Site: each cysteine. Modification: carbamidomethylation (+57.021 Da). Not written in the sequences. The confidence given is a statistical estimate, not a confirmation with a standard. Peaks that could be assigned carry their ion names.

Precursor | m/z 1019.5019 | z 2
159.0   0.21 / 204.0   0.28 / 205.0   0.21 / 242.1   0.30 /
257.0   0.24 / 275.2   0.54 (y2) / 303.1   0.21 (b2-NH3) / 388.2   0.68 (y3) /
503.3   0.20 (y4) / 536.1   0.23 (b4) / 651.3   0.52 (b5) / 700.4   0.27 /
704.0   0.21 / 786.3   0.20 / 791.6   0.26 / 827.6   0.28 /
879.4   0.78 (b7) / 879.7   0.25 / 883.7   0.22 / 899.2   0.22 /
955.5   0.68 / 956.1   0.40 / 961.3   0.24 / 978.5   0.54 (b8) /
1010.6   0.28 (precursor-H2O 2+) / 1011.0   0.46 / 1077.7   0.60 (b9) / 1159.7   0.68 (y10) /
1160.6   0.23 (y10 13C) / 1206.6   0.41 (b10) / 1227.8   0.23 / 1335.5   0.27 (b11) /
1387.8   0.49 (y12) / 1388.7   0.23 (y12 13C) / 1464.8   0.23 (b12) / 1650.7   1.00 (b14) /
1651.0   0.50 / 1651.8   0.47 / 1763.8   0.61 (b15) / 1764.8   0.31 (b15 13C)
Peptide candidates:
1. YRSEDLDVVEEEADLKK | 99%
Modifications: none
Elemental formula: C87H140N22O34
Theoretical neutral mass: 2036.9902 Da
Precursor mass error: -0.5 ppm
Bonds covered: 11 of 16
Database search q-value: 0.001
Observed mass: 2036.989 Da

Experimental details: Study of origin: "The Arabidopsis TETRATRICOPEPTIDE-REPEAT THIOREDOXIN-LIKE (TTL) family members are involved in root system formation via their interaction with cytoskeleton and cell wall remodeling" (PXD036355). The biological source of the sample is Arabidopsis thaliana. Enzyme used for proteolysis: trypsin. Acquired on Orbitrap Fusion. Fragment tolerance: 0.5 m/z.